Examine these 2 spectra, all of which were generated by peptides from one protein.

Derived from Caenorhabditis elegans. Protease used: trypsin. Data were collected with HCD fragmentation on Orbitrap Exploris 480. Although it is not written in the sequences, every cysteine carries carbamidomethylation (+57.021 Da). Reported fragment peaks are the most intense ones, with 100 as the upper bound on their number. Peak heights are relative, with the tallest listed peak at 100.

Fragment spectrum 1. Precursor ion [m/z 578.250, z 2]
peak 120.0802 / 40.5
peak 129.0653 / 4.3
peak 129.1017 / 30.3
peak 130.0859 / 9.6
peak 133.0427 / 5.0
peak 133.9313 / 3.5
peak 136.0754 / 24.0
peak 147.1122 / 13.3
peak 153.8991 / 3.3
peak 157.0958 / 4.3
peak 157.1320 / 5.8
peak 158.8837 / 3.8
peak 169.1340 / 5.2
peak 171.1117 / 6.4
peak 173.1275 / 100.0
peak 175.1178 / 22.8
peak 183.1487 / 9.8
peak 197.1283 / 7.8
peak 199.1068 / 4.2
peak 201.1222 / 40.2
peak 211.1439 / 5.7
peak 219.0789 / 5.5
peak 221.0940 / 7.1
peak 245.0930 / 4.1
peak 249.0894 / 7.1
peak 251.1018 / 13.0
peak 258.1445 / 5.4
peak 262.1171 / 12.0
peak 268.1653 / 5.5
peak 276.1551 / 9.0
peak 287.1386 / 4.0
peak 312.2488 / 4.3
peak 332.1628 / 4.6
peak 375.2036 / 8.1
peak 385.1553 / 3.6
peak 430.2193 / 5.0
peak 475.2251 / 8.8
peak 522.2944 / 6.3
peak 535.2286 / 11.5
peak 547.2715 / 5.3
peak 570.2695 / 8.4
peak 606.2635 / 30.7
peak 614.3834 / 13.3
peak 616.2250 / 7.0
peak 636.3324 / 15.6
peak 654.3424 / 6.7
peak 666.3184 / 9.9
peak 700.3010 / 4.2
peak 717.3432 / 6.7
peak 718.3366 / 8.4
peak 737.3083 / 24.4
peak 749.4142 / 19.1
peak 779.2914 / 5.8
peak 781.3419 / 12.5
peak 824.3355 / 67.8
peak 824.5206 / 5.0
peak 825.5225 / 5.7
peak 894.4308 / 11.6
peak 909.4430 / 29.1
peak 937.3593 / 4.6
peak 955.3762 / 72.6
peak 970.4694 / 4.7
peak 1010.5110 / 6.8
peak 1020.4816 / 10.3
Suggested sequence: SIMSMACAER
Posterior probability: 0.99
Peak identities: 133.04 is immonium C(cam), 173.13 is a2, 175.12 is y1, 201.12 is b2, 219.08 is int MS, 287.14 is y2-NH3, 332.16 is b3, 535.23 is y4, 606.26 is y5, 737.31 is y6, 824.34 is y7, 937.36 is y8-H2O, 955.38 is y8

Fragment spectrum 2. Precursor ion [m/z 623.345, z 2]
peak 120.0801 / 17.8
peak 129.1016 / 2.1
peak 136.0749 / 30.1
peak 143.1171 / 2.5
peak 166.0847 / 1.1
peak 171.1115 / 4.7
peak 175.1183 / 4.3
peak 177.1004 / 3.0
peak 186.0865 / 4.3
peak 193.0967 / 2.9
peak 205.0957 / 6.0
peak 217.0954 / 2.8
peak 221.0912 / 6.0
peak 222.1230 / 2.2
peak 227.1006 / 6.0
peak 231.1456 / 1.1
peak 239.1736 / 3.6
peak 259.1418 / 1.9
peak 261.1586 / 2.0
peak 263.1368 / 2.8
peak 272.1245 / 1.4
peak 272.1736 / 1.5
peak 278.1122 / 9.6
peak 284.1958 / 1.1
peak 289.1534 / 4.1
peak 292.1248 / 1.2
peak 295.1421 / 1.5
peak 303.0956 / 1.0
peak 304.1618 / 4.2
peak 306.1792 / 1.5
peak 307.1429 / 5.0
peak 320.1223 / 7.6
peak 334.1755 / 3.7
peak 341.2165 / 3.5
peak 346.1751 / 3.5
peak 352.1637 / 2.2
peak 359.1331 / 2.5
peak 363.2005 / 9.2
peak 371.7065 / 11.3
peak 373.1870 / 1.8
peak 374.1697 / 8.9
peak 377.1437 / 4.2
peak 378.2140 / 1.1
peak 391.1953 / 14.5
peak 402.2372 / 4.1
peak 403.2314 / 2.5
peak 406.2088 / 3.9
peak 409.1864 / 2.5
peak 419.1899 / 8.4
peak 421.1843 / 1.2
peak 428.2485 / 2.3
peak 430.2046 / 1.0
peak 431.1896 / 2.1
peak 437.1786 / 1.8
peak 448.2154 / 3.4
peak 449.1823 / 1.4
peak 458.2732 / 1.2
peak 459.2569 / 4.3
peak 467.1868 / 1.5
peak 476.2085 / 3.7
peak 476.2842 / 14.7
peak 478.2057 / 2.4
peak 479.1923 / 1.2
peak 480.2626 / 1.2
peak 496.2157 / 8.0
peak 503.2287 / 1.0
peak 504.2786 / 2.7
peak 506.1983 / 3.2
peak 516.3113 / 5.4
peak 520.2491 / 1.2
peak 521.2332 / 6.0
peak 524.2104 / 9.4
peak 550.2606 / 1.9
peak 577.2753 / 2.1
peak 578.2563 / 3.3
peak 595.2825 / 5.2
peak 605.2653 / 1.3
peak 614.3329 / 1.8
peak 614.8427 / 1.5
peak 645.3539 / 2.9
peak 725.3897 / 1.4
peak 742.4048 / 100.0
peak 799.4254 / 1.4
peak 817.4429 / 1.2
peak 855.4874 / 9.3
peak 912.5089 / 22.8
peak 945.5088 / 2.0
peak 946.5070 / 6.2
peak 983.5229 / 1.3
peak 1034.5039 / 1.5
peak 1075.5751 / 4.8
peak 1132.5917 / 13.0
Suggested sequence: LGYGLPELVER
Posterior probability: 0.99
Peak identities: 136.07 is immonium Y, 143.12 is a2, 171.11 is b2, 175.12 is y1, 193.10 is int GY-CO, 221.09 is int GY, 227.10 is int PE, 278.11 is int GYG, 304.16 is y2, 306.18 is a3, 334.18 is b3, 363.20 is a4, 371.71 is y6(2+), 373.19 is b4-H2O, 391.20 is b4, 403.23 is y3, 428.25 is y7(2+), 476.28 is a5, 504.28 is b5, 516.31 is y4, 614.33 is prec-H2O(2+), 645.35 is y5, 742.40 is y6, 855.49 is y7, 912.51 is y8, 1075.58 is y9, 1132.59 is y10

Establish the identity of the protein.
Protein DDI1 homolog 1 (ddi-1, Q17569).

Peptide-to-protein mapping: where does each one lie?
LGYGLPELVER (162-172), SIMSMACAER (267-276).

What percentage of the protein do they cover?
5%, that is 21 of 389 residues.